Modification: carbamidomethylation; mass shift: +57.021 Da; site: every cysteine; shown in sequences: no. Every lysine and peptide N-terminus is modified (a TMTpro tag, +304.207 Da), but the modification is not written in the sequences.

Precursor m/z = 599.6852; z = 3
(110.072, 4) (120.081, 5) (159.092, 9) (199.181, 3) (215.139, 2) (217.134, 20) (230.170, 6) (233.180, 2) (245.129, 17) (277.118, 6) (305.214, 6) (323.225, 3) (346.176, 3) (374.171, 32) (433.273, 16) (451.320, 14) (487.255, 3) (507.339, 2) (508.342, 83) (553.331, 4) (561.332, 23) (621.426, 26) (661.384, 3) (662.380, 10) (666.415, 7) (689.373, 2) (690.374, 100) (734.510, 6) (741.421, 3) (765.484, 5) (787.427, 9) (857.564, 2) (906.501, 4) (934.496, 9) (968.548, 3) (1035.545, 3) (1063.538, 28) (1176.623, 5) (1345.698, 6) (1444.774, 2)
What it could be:
- QQEPFELLGK (confidence 0.99)
Modified residues: only the fixed ones; Theoretical neutral mass: 1796.0329 Da; Precursor mass error: +0.5 ppm; Bonds covered: 9 of 9; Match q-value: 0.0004; Measured neutral mass: 1796.034 Da; Order taken from the database: none
Annotation:
(110.072, 4)(?) (120.081, 5)(immonium F) (159.092, 9)(?) (199.181, 3)(?) (215.139, 2)(?) (217.134, 20)(int. PF-CO) (230.170, 6)(?) (233.180, 2)(?) (245.129, 17)(int. PF) (277.118, 6)(int. FE) (305.214, 6)(cleaved tag) (323.225, 3)(?) (346.176, 3)(?) (374.171, 32)(int. EPF) (433.273, 16)(b1+) (451.320, 14)(y1+) (487.255, 3)(int. PFEL) (507.339, 2)(?) (508.342, 83)(y2+) (553.331, 4)(?) (561.332, 23)(b2+) (621.426, 26)(y3+) (661.384, 3)(?) (662.380, 10)(a3+) (666.415, 7)(?) (689.373, 2)(?) (690.374, 100)(b3+) (734.510, 6)(y4+) (741.421, 3)(?) (765.484, 5)(?) (787.427, 9)(b4+) (857.564, 2)(?) (906.501, 4)(a5+) (934.496, 9)(b5+) (968.548, 3)(?) (1035.545, 3)(a6+) (1063.538, 28)(b6+) (1176.623, 5)(b7+) (1345.698, 6)(?) (1444.774, 2)(?)

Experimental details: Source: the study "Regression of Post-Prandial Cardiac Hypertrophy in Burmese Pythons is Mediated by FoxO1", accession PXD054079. In terms of species, the sample is from Python bivittatus. Experimental condition: material: heart ventricle tissue; mixed: pooled feeding timepoints (TMT multiplex). Enzyme used for proteolysis: trypsin. Spectra from Q Exactive HF-X. Where isotope peaks gave a fragment's charge, it was converted to its singly charged m/z.